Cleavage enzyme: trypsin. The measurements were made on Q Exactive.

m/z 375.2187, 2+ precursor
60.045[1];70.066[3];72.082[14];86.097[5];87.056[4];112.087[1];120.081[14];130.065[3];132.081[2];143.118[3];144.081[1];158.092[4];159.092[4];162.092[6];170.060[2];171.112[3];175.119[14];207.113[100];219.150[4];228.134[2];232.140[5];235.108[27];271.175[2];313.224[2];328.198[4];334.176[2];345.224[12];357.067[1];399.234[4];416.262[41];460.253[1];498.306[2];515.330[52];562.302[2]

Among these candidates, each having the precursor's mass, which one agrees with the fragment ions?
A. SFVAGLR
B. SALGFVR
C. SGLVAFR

Option A. Compare the matched b and y ions: 6 for A, 1 for B and 1 for C.

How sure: high, 90%
Competing matches: YAVALGR [very low, 5%]
Annotation, taking the likeliest candidate: 60.05: a1 | 72.08: imm V | 86.10: imm L/I | 112.09: imm R-NH3 | 120.08: imm F | 143.12: internal VA-CO | 158.09: y1-NH3 | 171.11: internal VA | 175.12: y1 | 207.11: a2 | 228.13: internal VAG | 235.11: b2 | 271.18: y2-NH3 | 328.20: y3-NH3 | 334.18: b3 | 345.22: y3 | 399.23: y4-NH3 | 416.26: y4 | 498.31: y5-NH3 | 515.33: y5